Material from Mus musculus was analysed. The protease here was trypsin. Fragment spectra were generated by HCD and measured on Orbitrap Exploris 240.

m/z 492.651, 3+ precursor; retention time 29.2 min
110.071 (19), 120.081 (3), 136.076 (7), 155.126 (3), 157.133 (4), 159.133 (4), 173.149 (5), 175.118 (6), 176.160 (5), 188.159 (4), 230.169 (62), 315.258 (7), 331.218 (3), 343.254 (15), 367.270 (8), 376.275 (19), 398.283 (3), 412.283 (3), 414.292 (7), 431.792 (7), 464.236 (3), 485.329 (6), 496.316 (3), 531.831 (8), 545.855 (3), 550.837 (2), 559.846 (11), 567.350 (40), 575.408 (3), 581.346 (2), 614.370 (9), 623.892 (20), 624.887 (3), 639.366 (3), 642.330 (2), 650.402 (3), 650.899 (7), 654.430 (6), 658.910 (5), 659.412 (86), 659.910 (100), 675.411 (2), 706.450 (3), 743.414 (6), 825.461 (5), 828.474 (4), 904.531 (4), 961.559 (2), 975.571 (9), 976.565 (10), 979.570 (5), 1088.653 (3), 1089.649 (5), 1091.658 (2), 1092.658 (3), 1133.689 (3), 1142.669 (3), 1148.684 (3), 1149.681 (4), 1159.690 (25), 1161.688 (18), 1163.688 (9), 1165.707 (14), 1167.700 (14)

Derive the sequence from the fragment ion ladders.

Precursor m/z 492.651, charge 3+, neutral mass 1474.931 Da.

b series from the N-terminal end, starting value H+ (1.007):
b1 343.254: +342.247 = L/I with the terminal +229.16
b2 414.292: +71.038 = A
b3 485.329: +71.037 = A
b4 614.370: +129.041 = E
b5 743.414: +129.044 = E
Difference between MH+ less water and the last b ion: 714.51 = maybe K(+229.16) + K(+229.16)

The steps fix (tmt)-LAAEE(714.51 Da), where a mass stands for residues that they leave open. L stands for leucine or isoleucine, which have the same mass.

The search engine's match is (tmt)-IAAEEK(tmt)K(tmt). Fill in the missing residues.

714.51: K(tmt)K(tmt), 714.516 by calculation
Peptide mass: 1474.933 Da (calculated).

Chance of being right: 0.99
Peak identities: {"376.275": "y1", "367.270": "y2^2", "431.792": "y3^2", "496.316": "y4^2", "531.831": "y5^2", "1133.689": "y6", "567.350": "y6^2", "343.254": "b1", "414.292": "b2", "485.329": "b3", "614.370": "b4", "743.414": "b5", "550.837": "b6^2", "315.258": "a1", "230.169": "cleaved tag"}